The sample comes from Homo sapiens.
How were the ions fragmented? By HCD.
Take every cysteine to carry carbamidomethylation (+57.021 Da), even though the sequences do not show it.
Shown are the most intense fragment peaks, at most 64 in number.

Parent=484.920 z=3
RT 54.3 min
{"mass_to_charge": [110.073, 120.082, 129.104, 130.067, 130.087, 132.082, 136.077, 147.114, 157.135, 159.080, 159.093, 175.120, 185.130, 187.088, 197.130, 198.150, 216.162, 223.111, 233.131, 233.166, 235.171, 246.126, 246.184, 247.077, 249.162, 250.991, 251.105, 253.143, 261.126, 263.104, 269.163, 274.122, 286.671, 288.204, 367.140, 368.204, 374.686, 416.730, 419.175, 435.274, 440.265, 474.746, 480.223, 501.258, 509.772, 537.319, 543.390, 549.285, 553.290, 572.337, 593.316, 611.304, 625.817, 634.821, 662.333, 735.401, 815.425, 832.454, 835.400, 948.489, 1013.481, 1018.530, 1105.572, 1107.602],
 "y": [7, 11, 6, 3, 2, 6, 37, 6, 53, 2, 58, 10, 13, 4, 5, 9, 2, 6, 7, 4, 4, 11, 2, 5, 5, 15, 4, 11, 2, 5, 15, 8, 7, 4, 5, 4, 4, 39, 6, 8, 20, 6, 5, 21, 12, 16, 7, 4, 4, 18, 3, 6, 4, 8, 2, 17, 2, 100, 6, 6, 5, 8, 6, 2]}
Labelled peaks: 175.12: y1 | 288.20: y2 | 435.27: y3 | 572.34: y4 | 286.67: y4^2 | 735.40: y5 | 368.20: y5^2 | 832.45: y6 | 416.73: y6^2 | 1018.53: y7 | 509.77: y7^2 | 1105.57: y8 | 553.29: y8^2 | 634.82: y9^2 | 185.13: b2 | 815.43: y6-NH3 | 501.26: y7-NH3^2 | 625.82: y9-H2O^2 | 157.14: a2 | 223.11: int. YS-CO | 233.13: int. PY-CO | 246.13: int. SW-CO | 251.11: int. YS | 261.13: int. PY | 274.12: int. SW | 110.07: imm. H | 120.08: imm. F | 136.08: imm. Y | 159.09: imm. W
Sequence: ALYSWPYHFLR
Confidence: 90%
Lower-ranked matches: none
PTMs: none
Formula: C73H97N17O15
Calculated mass: 1451.7350 Da
Intensity explained: 70%
Species: Homo sapiens